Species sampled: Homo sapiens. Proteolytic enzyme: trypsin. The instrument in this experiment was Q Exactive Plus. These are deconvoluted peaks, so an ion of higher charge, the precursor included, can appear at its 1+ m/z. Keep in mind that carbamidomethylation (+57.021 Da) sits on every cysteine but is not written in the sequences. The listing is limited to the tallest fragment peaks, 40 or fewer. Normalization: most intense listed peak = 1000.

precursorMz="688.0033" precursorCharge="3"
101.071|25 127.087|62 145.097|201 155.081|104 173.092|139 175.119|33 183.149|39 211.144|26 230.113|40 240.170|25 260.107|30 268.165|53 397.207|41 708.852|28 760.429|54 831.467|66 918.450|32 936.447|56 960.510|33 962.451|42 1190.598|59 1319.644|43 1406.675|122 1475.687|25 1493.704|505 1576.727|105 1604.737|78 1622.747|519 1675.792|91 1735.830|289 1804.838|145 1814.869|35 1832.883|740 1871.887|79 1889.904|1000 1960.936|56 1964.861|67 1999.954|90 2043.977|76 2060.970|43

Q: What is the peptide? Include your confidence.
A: TAGPLESSETEEASQLKER
Reliability: 99%

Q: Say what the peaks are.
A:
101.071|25 [Q immonium] 127.087|62 [?] 145.097|201 [a2] 155.081|104 [b2-H2O] 173.092|139 [b2] 175.119|33 [y1] 183.149|39 [int PL-CO] 211.144|26 [int PL] 230.113|40 [b3] 240.170|25 [?] 260.107|30 [?] 268.165|53 [int GPL] 397.207|41 [int GPLE] 708.852|28 [?] 760.429|54 [y6] 831.467|66 [y7] 918.450|32 [?] 936.447|56 [y17-H2O^2] 960.510|33 [y8] 962.451|42 [?] 1190.598|59 [y10] 1319.644|43 [y11] 1406.675|122 [y12] 1475.687|25 [y13-H2O] 1493.704|505 [y13] 1576.727|105 [?] 1604.737|78 [y14-H2O] 1622.747|519 [y14] 1675.792|91 [?] 1735.830|289 [y15] 1804.838|145 [?] 1814.869|35 [y16-H2O] 1832.883|740 [y16] 1871.887|79 [y17-H2O] 1889.904|1000 [y17] 1960.936|56 [y18] 1964.861|67 [?] 1999.954|90 [?] 2043.977|76 [?] 2060.970|43 [?]

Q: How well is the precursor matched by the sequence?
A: Expected m/z 688.0027; deviation +0.9 ppm.

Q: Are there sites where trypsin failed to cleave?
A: Uncut after K17; total 1.

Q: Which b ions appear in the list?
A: b2 and b3.